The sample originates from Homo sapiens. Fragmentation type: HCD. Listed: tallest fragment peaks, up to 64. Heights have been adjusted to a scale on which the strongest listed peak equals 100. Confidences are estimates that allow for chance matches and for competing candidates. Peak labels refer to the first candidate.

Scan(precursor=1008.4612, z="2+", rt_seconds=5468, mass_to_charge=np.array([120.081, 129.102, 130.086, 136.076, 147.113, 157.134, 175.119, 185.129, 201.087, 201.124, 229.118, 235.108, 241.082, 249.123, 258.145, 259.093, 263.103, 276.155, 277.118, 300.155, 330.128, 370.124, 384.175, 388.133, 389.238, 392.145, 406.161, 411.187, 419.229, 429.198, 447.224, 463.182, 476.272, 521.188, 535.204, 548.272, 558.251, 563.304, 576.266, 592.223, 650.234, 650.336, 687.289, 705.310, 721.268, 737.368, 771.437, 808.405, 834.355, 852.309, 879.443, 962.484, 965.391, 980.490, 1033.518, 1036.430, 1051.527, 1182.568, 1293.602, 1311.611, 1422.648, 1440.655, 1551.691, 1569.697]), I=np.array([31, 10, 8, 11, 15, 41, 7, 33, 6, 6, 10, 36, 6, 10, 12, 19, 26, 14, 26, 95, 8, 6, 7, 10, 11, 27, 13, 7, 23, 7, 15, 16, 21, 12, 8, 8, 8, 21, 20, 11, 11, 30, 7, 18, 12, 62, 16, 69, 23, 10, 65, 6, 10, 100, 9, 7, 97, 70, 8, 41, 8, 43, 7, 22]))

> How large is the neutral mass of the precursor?
2014.908 Da. Working: subtract the proton mass 1.00728 from the m/z, then multiply by 2.

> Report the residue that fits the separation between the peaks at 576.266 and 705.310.
A residue mass of 129.043, that of glutamine (Q) with deamidation, matches the observed gap of 129.044.

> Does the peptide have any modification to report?
Yes. The peptide carries the following: deamidation on Q6.

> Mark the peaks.
147.113	y1
276.155	y2
389.238	y3
476.272	y4
563.304	y5
650.336	y6
737.368	y7
808.405	y8
879.443	y9
980.490	y10
1051.527	y11
1182.568	y12
1311.611	y13
1440.655	y14
1569.697	y15
185.129	b2
300.155	b3
447.224	b4
576.266	b5
705.310	b6
834.355	b7
965.391	b8
1036.430	b9
129.102	y1-18
130.086	y1-17
258.145	y2-18
962.484	y10-18
1033.518	y11-18
1293.602	y13-18
1422.648	y14-18
1551.691	y15-18
558.251	b5-18
157.134	a2
419.229	a4
548.272	a5
201.124	SL internal
229.118	LD internal
235.108	DF-28 internal
241.082	EQ[+0.9840]-18 internal
249.123	FE-28 internal
259.093	EQ[+0.9840] internal
263.103	DF internal
277.118	FE internal
370.124	EQ[+0.9840]E-18 internal
388.133	EQ[+0.9840]E internal
392.145	DFE internal
406.161	FEQ[+0.9840] internal
521.188	DFEQ[+0.9840] internal
535.204	FEQ[+0.9840]E internal
120.081	imm(F)

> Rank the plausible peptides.
ALDFEQ[+0.9840]EMATAASSSSLEK
Confidence in the match: very strong

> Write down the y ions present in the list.
y1, y2, y3, y4, y5, y6, y7, y8, y9, y10, y11, y12, y13, y14 and y15.

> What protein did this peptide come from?
Actin, cytoplasmic 2 (ACTG1, P63261), residues 220 to 238 (not unique: other genes encoding it, 2).